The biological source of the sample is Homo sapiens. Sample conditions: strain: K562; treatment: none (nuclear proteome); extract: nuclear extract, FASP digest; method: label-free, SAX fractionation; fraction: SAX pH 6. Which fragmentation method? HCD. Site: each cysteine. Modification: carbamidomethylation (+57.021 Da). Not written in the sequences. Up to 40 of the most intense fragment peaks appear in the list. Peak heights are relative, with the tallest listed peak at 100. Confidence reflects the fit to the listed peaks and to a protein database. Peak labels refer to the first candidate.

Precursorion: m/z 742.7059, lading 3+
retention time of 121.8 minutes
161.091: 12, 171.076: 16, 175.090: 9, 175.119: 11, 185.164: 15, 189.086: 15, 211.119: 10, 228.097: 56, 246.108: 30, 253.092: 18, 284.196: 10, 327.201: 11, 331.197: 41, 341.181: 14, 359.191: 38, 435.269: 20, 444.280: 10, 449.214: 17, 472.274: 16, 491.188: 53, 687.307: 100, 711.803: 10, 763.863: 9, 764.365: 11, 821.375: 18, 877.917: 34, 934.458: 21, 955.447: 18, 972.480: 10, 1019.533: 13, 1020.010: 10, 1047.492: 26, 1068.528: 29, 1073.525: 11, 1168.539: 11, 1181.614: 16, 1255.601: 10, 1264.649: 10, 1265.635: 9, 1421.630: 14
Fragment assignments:
161.091 a2
171.076 b2-H2O
189.086 b2
228.097 b3-H2O
246.108 b3
253.092 internal-HD
284.196 internal-GLI
331.197 a4
341.181 b4-H2O
359.191 b4
444.280 a5
449.214 internal-PVHD
472.274 b5
491.188 y4
687.307 y6
763.863 y15(2+)
764.365 y15(2+) M+1
821.375 y16(2+)
877.917 y17(2+)
934.458 y18(2+)
972.480 y9
1073.525 y10
Ranked matches: {"STGLILDSGATHTTAIPVHDGY": "90%"}
Calculated monoisotopic mass: 2225.0964 Da
Share of listed intensity explained: 69%
Protein's organism: Homo sapiens